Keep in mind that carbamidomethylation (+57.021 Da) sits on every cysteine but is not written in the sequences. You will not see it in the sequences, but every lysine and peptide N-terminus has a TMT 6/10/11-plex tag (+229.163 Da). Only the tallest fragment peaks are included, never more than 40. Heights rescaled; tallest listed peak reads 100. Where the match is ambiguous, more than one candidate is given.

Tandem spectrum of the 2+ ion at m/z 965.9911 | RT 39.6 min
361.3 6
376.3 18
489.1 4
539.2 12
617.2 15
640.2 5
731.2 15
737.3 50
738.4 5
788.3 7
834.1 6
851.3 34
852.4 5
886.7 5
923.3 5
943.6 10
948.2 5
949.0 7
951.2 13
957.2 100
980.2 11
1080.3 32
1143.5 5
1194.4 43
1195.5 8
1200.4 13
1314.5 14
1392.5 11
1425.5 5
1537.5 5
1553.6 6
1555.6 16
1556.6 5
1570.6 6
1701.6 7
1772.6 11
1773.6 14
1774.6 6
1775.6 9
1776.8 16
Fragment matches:
y1 +K	376.3
y2 +Y	539.2
y3 +T	640.2
y4 +P	737.3
y5 +N	851.3
y6 +E	980.2
y7 +Y	1143.5
y8 +G	1200.4
y9 +N	1314.5
y11 +QQ	1570.6
b1 +M	361.3
b2 +Q	489.1
b3 +Q	617.2
b4 +N	731.2
b5 +G	788.3
b6 +Y	951.2
b7 +E	1080.3
b8 +N	1194.4
b10 +PT	1392.5
b11 +Y	1555.6
y10-NH3	1425.5
y11-NH3	1553.6
b11-H2O	1537.5
a6	923.3
prec-H2O²⁺	957.2
y4 isotope	738.4
y5 isotope	852.4
b8 isotope	1195.5
b11 isotope	1556.6
Likeliest peptide: MQQNGYENPTYK
Match probability: 99%
Theoretical neutral mass: 1929.9660 Da
Precursor mass error: +0.8 ppm
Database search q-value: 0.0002
Source protein: Amyloid-beta precursor protein (App, P12023)
Taxon: Mus musculus
Observed mass: 1929.968 Da
Stretches of unproven order: none

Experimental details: Species: Mus musculus. For digestion, trypsin was used. Ions fragmented via CID. Fragment tolerance: 0.5 m/z.